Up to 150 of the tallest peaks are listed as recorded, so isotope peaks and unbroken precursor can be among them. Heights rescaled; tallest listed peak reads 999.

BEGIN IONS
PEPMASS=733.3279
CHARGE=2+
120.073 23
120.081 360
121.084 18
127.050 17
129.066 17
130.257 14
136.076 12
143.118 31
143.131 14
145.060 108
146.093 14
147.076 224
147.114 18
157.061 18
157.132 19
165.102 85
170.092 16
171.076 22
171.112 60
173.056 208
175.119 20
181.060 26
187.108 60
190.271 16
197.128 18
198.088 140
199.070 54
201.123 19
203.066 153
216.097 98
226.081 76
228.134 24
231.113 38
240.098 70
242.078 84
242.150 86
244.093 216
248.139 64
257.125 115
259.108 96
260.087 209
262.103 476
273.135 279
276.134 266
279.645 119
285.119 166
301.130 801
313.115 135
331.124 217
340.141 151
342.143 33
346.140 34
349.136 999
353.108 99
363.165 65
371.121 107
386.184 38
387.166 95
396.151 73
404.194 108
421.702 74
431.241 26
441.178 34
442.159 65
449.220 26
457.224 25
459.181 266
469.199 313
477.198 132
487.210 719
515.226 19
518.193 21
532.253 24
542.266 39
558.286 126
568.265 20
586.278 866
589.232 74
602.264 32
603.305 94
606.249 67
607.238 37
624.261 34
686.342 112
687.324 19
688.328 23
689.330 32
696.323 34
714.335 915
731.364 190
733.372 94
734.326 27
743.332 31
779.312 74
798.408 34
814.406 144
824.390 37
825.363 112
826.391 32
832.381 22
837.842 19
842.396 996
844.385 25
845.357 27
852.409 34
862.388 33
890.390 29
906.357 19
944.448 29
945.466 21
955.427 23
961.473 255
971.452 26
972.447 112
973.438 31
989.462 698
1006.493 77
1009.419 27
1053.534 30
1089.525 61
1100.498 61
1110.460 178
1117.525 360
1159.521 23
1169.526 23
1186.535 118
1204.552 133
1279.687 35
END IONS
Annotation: [(147.08, "y2 +GA"), (262.10, "y3 +N[+0.9840]"), (349.14, "y4 +S"), (477.20, "y5 +Q"), (624.26, "y6 +F"), (301.13, "b2 +HY"), (487.21, "b3 +W"), (586.28, "b4 +V"), (714.34, "b5 +Q"), (842.40, "b6 +Q"), (421.70, "b6²⁺"), (989.46, "b7 +F"), (1117.53, "b8 +Q"), (1204.55, "b9 +S"), (129.07, "y2-H2O"), (244.09, "y3-H2O"), (331.12, "y4-H2O"), (459.18, "y5-H2O"), (606.25, "y6-H2O"), (607.24, "y6-NH3"), (469.20, "b3-H2O"), (568.27, "b4-H2O"), (696.32, "b5-H2O"), (824.39, "b6-H2O"), (825.36, "b6-NH3"), (971.45, "b7-H2O"), (972.45, "b7-NH3"), (1100.50, "b8-NH3"), (1186.54, "b9-H2O"), (273.14, "a2"), (558.29, "a4"), (686.34, "a5"), (961.47, "a7"), (1089.53, "a8"), (145.06, "int. N[+0.9840]G-CO"), (173.06, "int. N[+0.9840]G"), (198.09, "int. QS-H2O"), (203.07, "int. SN[+0.9840]"), (216.10, "int. QS"), (228.13, "int. VQ"), (242.08, "int. SN[+0.9840]G-H2O"), (248.14, "int. QF-CO"), (257.13, "int. QQ"), (260.09, "int. SN[+0.9840]G"), (276.13, "int. QF"), (363.17, "int. FQS"), (404.19, "int. QQF"), (449.22, "int. YWV"), (532.25, "int. QQFQ"), (120.08, "Imm-F"), (136.08, "Imm-Y"), (121.08, "Imm-F+i")]
Candidate peptides: {"HYWVQQFQSN[+0.9840]GA": "99%"}
PTMs: deamidation on N10; Precursor error: -0.7 ppm; Explained intensity: 76%; Precursor neutral mass: 1464.641 Da; Residues the ladder does not order: H1-Y2, G11-A12

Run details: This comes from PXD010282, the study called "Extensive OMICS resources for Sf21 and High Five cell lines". Species in the dataset: Spodoptera frugiperda and Trichoplusia ni. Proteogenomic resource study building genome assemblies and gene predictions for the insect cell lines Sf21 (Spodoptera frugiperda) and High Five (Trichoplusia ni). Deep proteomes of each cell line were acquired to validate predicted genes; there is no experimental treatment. Sample conditions: strain: High Five; material: cells; extract: tryptic peptides, high pH reversed-phase prefractionated; method: MaxQuant Andromeda peak list, HCD FTMS. Peptides were produced with trypsin as the protease. Fragment peaks have been charge-reduced to 1+ wherever their charge could be determined.